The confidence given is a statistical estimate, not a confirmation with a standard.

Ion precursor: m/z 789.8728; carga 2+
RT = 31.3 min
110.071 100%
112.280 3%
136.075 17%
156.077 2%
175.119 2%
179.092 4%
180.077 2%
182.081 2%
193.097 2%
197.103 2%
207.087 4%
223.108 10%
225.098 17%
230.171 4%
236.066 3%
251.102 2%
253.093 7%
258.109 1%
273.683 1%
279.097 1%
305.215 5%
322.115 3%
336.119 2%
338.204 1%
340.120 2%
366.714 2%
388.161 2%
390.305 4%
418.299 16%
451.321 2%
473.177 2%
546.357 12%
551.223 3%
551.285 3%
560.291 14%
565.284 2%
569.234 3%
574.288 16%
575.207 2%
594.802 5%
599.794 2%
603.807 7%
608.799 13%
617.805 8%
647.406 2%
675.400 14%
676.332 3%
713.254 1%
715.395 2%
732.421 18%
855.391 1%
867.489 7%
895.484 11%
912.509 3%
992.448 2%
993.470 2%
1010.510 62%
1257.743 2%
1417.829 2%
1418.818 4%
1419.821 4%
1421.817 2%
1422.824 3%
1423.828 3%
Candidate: (+304.21)-LQEGYDHSYY (prob. 0.99)
Modified residues: a TMTpro tag on the N-terminus
Cleavages seen: 9 of 9
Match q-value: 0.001
From protein: S-formylglutathione hydrolase (ESD, P10768)
Protein positions: 254-263
Organism: Homo sapiens
Neutral mass: 1577.731 Da
Order not fixed by the main ion series: none
Annotated peaks: 110.071 H immonium, 136.075 Y immonium, 182.081 y1, 197.103 int HS-CO, 207.087 int HS-H2O, 223.108 int SY-CO, 225.098 int HS, 251.102 int SY, 253.093 int DH, 258.109 int QE, 279.097 int YD, 305.215 whole tag, 336.119 int GYD, 388.161 int HSY, 390.305 a1, 418.299 b1, 473.177 int GYDH, 546.357 b2, 551.223 y4-H2O, 565.284 b7-H2O++, 569.234 y4, 574.288 b7++, 608.799 b8-H2O++, 617.805 b8++, 647.406 a3, 675.400 b3, 715.395 b4-NH3, 732.421 b4, 867.489 a5, 895.484 b5, 1010.510 b6

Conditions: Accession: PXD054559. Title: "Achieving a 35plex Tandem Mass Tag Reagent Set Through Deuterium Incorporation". The material is from Homo sapiens. Experimental condition: material: cells. The peptides come from proteins digested with trypsin. Precursors were fragmented using HCD.